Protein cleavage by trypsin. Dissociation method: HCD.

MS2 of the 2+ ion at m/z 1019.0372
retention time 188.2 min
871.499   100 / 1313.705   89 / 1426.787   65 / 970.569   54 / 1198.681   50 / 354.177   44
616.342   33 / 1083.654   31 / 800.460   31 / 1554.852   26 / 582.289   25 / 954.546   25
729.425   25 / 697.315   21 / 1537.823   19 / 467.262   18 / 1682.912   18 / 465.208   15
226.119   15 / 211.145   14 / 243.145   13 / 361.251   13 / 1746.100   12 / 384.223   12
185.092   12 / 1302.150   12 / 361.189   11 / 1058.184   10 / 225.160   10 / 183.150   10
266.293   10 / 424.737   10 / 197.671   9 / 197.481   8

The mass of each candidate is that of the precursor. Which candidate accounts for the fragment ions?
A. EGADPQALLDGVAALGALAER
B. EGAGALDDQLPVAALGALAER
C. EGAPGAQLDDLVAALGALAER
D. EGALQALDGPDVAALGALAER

Answer: C (EGAPGAQLDDLVAALGALAER). Matching the b and y ions to the spectrum gives 5 for A, 5 for B, 11 for C and 5 for D.

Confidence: 0.99
What each peak is: y6 616.342 | y7 729.425 | y8 800.460 | y9 871.499 | y10 970.569 | y11 1083.654 | y12 1198.681 | y13 1313.705 | y14 1426.787 | y15 1554.852 | y17 1682.912 | y15-NH3 1537.823 | b6-H2O 465.208 | int. GAP 226.119 | int. PGAQ 354.177 | int. PGAQL 467.262 | int. PGAQLD 582.289